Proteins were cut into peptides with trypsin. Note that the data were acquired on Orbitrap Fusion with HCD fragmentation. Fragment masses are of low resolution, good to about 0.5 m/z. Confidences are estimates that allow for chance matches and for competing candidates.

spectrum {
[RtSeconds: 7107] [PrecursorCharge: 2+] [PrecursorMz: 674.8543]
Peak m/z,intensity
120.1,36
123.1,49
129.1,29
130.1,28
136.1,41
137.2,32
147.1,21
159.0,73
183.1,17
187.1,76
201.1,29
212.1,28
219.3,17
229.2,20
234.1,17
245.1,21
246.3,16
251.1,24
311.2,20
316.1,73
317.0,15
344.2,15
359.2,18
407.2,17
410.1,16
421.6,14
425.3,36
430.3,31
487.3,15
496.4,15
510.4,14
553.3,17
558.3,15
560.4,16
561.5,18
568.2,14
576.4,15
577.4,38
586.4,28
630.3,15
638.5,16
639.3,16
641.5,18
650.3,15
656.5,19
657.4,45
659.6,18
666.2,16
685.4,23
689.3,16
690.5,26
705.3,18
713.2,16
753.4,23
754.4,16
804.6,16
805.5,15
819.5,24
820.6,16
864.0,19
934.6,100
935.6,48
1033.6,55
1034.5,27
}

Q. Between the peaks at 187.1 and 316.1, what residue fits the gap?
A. The distance between the peaks is 129.0, which fits the residue mass of glutamate (E), 129.0.

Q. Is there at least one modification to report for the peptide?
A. None.

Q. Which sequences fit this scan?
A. {"DAEVDELFALVK": "very strong"}

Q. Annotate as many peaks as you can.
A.
| m/z | ion |
|---|---|
| 147.1 | y1 |
| 246.3 | y2 |
| 359.2 | y3 |
| 430.3 | y4 |
| 577.4 | y5 |
| 690.5 | y6 |
| 819.5 | y7 |
| 934.6 | y8 |
| 1033.6 | y9 |
| 187.1 | b2 |
| 316.1 | b3 |
| 129.1 | y1-H2O |
| 229.2 | y2-NH3 |
| 560.4 | y5-NH3 |
| 159.0 | a2 |
| 120.1 | immonium F |
| 820.6 | y7 iso1 |
| 935.6 | y8 iso1 |
| 1034.5 | y9 iso1 |